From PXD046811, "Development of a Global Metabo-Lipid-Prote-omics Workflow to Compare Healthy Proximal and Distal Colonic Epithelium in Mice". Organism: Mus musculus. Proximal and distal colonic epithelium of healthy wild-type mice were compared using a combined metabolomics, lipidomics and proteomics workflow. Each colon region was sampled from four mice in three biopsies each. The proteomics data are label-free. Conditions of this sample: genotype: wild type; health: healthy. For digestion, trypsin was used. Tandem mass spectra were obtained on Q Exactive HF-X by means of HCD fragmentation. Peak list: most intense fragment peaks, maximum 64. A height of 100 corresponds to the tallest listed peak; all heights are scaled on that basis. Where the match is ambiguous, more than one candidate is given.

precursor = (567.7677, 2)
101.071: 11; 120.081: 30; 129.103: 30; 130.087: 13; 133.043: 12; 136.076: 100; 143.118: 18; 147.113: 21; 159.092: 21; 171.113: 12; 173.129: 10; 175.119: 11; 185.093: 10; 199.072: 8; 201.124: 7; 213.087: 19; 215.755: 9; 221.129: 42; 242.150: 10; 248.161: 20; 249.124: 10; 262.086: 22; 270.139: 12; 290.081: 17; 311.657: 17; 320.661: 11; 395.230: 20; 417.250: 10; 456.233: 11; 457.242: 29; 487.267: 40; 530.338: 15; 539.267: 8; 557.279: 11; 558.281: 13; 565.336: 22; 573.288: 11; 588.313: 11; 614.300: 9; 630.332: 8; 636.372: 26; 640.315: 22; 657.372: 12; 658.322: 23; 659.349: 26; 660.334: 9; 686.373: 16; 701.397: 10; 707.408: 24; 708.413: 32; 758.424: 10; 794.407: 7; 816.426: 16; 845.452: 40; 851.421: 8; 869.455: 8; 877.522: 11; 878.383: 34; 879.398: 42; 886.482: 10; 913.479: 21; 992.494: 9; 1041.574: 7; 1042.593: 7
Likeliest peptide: C(+57.02)EWELLER (highly likely, 90%)
Formula: C49H75N13O16S
Error: +2.9 ppm
Intensity explained: 11%
Organism: Mus musculus
Precursor neutral mass: 1133.521 Da
Marked peaks: 133.043 [a1], 159.092 [imm(W)], 175.119 [y1], 262.086 [a2], 290.081 [b2], 417.250 [y3], 845.452 [y6]
Probably mixed in: RANNTTYGLAAGLFTK, 3+, precursor 566.64. Ions: 147.113 [y1], 248.161 [y2], 395.230 [y3], 456.233 [b4], 557.279 [b5], 565.336 [y5], 636.372 [y6], 707.408 [y7], 877.522 [y9]